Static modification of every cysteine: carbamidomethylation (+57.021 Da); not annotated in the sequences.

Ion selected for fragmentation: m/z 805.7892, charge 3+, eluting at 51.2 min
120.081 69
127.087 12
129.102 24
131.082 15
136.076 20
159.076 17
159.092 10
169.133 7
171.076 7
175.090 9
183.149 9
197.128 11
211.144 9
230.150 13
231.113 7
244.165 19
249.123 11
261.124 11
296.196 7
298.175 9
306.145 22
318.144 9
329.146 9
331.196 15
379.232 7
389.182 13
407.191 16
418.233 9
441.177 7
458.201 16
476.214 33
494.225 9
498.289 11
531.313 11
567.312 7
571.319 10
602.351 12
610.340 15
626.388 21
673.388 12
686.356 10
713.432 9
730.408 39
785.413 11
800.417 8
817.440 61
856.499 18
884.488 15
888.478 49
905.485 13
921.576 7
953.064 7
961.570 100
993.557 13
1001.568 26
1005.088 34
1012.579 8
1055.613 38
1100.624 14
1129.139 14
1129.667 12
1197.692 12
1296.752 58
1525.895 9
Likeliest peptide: SAFTSPISVTKPVVLASGAALSSPK
Estimated confidence: almost certain
Mods: none
Chemical formula: C109H183N27O34
Monoisotopic mass: 2414.3421 Da
Backbone bonds with an ion: 18 of 24
Protein: Vasculin-like protein 1 (GPBP1L1, Q9HC44)
Protein positions: 270-294
Measured neutral mass: 2414.346 Da
Explained peaks:
m/z 244.17: y2
m/z 331.20: y3
m/z 418.23: y4
m/z 531.31: y5
m/z 602.35: y6
m/z 673.39: y7
m/z 730.41: y8
m/z 817.44: y9
m/z 888.48: y10
m/z 1001.57: y11
m/z 1100.62: y12
m/z 1296.75: y14
m/z 1525.90: y16
m/z 856.50: y18^2
m/z 961.57: y20^2
m/z 1005.09: y21^2
m/z 1055.61: y22^2
m/z 1129.14: y23^2
m/z 159.08: b2
m/z 306.15: b3
m/z 407.19: b4
m/z 494.23: b5
m/z 129.10: y1-H2O
m/z 800.42: y9-NH3
m/z 953.06: y20-NH3^2
m/z 389.18: b4-H2O
m/z 476.21: b5-H2O
m/z 686.36: b7-H2O
m/z 131.08: a2
m/z 169.13: internal PV-CO
m/z 183.15: internal PI-CO
m/z 197.13: internal PV
m/z 211.14: internal PI
m/z 230.15: internal TK
m/z 231.11: internal FT-H2O
m/z 249.12: internal FT
m/z 296.20: internal PVV
m/z 298.18: internal SPI
m/z 498.29: internal PISVT
m/z 626.39: internal PISVTK
m/z 120.08: immonium F

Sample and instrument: Sample: Homo sapiens. MS2 fragmentation method: HCD.